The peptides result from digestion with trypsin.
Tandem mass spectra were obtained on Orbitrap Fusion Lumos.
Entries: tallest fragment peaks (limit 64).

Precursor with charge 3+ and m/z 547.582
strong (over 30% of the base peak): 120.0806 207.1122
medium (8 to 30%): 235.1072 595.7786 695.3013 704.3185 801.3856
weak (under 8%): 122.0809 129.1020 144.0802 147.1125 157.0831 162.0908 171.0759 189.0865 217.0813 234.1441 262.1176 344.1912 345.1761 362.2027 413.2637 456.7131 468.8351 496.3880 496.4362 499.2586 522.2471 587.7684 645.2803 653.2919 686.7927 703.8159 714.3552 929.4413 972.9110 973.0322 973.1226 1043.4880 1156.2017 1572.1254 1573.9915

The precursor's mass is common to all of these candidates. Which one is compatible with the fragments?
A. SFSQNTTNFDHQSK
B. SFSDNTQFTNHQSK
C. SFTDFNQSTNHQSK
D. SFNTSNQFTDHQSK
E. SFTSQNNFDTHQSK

Choice C (SFTDFNQSTNHQSK).

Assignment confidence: high, 99%
Identified fragments:
- 120.0806: Imm-F
- 129.1020: y1-H2O
- 147.1125: y1
- 171.0759: int ST-H2O
- 189.0865: int ST
- 207.1122: a2
- 217.0813: int TD
- 234.1441: y2
- 235.1072: b2
- 262.1176: int FN
- 344.1912: y3-H2O
- 345.1761: y3-NH3
- 362.2027: y3
- 456.7131: y8-NH3++
- 499.2586: y4
- 522.2471: y9++
- 595.7786: y10++
- 653.2919: y11++
- 695.3013: b12-H2O++
- 703.8159: y12++
- 704.3185: y12++ isotope
- 714.3552: y6
- 801.3856: y7
- 929.4413: y8
- 1043.4880: y9